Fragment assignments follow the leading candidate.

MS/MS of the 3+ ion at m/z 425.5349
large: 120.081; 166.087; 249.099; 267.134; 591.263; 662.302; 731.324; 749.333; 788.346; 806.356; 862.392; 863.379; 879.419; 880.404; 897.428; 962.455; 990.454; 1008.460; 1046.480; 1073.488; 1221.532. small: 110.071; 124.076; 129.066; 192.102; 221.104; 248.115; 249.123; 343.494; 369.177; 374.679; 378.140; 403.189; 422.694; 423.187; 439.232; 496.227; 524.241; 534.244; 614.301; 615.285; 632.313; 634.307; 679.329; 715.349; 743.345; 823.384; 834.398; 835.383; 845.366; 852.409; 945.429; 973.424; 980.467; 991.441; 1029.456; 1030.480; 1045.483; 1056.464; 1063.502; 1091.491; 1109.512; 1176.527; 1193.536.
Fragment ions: y1 = 166.087; y2 = 267.134; b6 = 679.329; b8 = 823.384; b9 = 880.404; b10 = 1008.460; b11 = 1109.512; y2-H2O = 249.123; b2-H2O = 248.115; b2-NH3 = 249.099; b3-NH3 = 378.140; b4-NH3 = 534.244; b5-NH3 = 591.263; b6-NH3 = 662.302; b7-NH3 = 749.333; b7-H2O(2+) = 374.679; b8-NH3 = 806.356; b8-H2O(2+) = 403.189; b9-H2O = 862.392; b9-NH3 = 863.379; b10-H2O = 990.454; b10-NH3 = 991.441; b11-H2O = 1091.491; a9 = 852.409; a10 = 980.467; internal GA = 129.066; H immonium = 110.071; F immonium = 120.081
Ranking: {"QHERGASGGQTF": 0.90}
Mods: none
Chemical formula: C52H79N19O19
Mass error: +2.3 ppm
Intensity explained: 61%
Cleavages seen: 5 of 11
Organism: Homo sapiens
Order taken from the database: Q1-A6, S7-G8

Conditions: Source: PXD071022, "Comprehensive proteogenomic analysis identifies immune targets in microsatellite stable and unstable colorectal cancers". The biological material was derived from Homo sapiens. Conditions of this sample: material: primary tumor tissue (colon); clinical group: colorectal adenocarcinoma; extract: HLA class I peptides (W6/32 immunoprecipitation). Enzyme: none (no digestion step). Instrument used: Orbitrap Ascend.